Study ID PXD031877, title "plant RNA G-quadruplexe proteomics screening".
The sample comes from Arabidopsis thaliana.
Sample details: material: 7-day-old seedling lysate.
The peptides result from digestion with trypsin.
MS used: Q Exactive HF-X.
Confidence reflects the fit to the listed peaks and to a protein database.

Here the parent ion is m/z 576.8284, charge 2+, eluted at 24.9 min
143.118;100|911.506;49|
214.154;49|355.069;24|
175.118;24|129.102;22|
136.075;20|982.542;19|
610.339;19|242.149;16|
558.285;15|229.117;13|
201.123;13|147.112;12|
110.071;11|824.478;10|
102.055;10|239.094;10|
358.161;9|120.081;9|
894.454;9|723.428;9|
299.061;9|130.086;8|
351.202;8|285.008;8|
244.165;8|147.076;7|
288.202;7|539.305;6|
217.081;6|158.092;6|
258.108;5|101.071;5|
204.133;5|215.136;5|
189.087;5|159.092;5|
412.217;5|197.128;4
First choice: [+57.0215]-LASTIANHIR, probability 0.85
PTMs: carbamidomethylation on the N-terminus
Mass error: +1.0 ppm
Share of listed intensity explained: 57%
Cleavages seen: 8 of 9
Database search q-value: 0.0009
Protein: Large ribosomal subunit protein uL13c (RPL13, Q9SYL9)
Residues: 118-127
Protein's organism: Arabidopsis thaliana
Order not fixed by the main ion series: N7-H8
Assignments:
110.071: imm. H
143.118: a1
158.092: y1-NH3
175.118: y1
189.087: internal-ST
214.154: a2
242.149: b2
288.202: y2
412.217: b4-H2O
539.305: y4
610.339: y5
723.428: y6
824.478: y7
911.506: y8
982.542: y9